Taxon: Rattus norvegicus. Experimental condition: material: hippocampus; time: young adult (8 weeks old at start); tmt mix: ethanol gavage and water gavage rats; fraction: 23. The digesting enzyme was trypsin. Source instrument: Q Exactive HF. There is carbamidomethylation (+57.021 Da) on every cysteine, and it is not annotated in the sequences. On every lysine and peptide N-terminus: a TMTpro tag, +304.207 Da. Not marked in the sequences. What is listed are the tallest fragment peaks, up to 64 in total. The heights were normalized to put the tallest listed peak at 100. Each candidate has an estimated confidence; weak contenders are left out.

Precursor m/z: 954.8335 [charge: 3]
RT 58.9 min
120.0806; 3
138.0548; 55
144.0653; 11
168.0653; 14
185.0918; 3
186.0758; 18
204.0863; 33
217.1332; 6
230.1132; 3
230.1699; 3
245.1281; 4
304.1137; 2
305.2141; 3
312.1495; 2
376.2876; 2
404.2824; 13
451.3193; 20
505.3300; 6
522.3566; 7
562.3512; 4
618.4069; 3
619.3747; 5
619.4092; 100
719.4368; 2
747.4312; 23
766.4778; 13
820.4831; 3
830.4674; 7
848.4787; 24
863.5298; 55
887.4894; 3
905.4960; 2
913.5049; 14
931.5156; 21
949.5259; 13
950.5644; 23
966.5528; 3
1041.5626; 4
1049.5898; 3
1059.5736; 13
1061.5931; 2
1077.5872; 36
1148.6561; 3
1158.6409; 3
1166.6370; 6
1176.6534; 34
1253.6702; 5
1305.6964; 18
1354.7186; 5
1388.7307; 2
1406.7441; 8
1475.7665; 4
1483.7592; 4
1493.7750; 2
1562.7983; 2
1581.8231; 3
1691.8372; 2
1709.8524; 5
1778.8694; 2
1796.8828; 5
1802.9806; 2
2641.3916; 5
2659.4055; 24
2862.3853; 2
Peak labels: 451.3193 is y1 +K, 522.3566 is y2 +A, 619.4092 is y3 +P, 766.4778 is y4 +F, 863.5298 is y5 +P, 950.5644 is y6 +S, 1166.6370 is y8 +SE, 1253.6702 is y9 +S, 1354.7186 is y10 +T, 1483.7592 is y11 +E, 404.2824 is b1 +V, 505.3300 is b2 +T, 562.3512 is b3 +G, 619.3747 is b4 +G, 747.4312 is b5 +Q, 848.4787 is b6 +T, 949.5259 is b7 +T, 1077.5872 is b8 +Q, 1176.6534 is b9 +V, 1305.6964 is b10 +E, 1406.7441 is b11 +T, 1493.7750 is b12 +S, 1709.8524 is b14 +SE, 1796.8828 is b15 +S, 1061.5931 is y7-18, 830.4674 is b6-18, 931.5156 is b7-18, 1059.5736 is b8-18, 1158.6409 is b9-18, 1388.7307 is b11-18, 1475.7665 is b12-18, 1562.7983 is b13-18, 1691.8372 is b14-18, 1778.8694 is b15-18, 376.2876 is a1, 719.4368 is a5, 820.4831 is a6, 1049.5898 is a8, 1148.6561 is a9, 138.0548 is HexNAc fragment oxonium, 144.0653 is HexNAc fragment oxonium, 168.0653 is HexNAc-2H2O oxonium, 186.0758 is HexNAc-H2O oxonium, 204.0863 is HexNAc oxonium, 2659.4055 is Y0, 185.0918 is internal SP, 217.1332 is internal PF-28, 230.1132 is internal QT, 245.1281 is internal PF, 304.1137 is internal SSE, 120.0806 is imm. F, 305.2141 is tag ion
Possible identities:
- VTGGQTTQVETSSESPFPAK with O-linked sugar of composition HexNAc1 (+203.079 Da) (unlocalised) (confidence 0.90)
Observed mass: 2861.479 Da